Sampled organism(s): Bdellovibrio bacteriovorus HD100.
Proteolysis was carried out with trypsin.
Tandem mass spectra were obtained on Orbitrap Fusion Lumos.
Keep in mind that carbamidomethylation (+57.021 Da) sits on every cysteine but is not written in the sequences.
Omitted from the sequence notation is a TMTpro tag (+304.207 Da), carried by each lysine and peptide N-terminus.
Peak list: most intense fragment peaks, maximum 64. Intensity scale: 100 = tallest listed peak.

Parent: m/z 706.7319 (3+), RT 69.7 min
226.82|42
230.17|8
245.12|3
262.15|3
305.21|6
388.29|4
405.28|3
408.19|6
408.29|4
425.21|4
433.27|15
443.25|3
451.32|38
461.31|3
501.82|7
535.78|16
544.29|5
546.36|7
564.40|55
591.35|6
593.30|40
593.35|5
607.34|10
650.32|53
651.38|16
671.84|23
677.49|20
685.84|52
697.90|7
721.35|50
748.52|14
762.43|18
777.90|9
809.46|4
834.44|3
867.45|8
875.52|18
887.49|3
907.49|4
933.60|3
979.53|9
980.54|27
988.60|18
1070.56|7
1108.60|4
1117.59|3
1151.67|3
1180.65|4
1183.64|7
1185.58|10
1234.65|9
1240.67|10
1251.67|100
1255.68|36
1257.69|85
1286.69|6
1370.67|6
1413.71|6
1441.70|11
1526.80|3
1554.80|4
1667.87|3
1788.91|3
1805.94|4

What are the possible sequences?
RFFAEDDNAAILK
Confidence: 0.99

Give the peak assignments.
451.32: y1+, 564.40: y2+, 677.49: y3+, 748.52: y4+, 933.60: y6+, 1070.56: b6+, 535.78: b6++, 1185.58: b7+, 593.30: b7++, 650.32: b8++, 1370.67: b9+, 685.84: b9++, 1441.70: b10+, 721.35: b10++, 1554.80: b11+, 777.90: b11++, 1667.87: b12+, 834.44: b12++, 591.35: b2-NH3+, 809.46: b4-NH3+, 1413.71: a10+, 1526.80: a11+, 305.21: tag ion
Apparently also in the isolation window: QLSELIYSR (2+, m/z 706.91): 262.15: y2+, 425.21: y3+, 546.36: b2+, 651.38: y5+, 762.43: b4+, 867.45: y7+, 875.52: b5+, 980.54: y8+, 988.60: b6+, 1151.67: b7+